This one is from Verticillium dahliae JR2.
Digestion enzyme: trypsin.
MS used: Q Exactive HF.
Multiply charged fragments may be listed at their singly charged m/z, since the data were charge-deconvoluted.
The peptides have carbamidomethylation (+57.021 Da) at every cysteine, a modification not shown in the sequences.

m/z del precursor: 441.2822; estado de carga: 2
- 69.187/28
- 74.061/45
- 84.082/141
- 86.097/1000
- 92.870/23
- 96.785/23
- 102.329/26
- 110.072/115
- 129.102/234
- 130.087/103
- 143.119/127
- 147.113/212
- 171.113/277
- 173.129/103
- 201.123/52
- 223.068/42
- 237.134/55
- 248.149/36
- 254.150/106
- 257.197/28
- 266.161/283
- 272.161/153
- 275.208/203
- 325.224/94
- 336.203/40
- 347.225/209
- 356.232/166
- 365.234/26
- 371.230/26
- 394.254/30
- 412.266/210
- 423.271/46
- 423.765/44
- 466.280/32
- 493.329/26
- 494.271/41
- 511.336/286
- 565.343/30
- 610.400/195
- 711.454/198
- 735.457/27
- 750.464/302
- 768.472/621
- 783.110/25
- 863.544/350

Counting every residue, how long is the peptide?
Residue count: 8.

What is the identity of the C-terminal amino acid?
The residue is lysine (K).

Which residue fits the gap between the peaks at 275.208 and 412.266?
Observed difference: 137.058. Matching residue: histidine (H). Residue mass: 137.059.

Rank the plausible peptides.
LGTVVHKK 99%

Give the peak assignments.
y1	147.113
y2	275.208
y3	412.266
y4	511.336
y5	610.400
y6	711.454
y6 2+	356.232
y7	768.472
b2	171.113
b3	272.161
b4	371.230
b7	735.457
y1-H2O	129.102
y1-NH3	130.087
y2-H2O	257.197
y3-H2O	394.254
y4-H2O	493.329
y6-H2O 2+	347.225
y7-H2O	750.464
b3-H2O	254.150
a2	143.119
int. TV-CO	173.129
int. TV	201.123
int. VH	237.134
int. HK	266.161
int. VVH	336.203
imm(T)	74.061
imm(K-NH3)	84.082
imm(L/I)	86.097
imm(H)	110.072

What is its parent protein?
60S ribosomal protein L8 (BJF96_g85, A0A2J8CGX8), residues 188 to 195.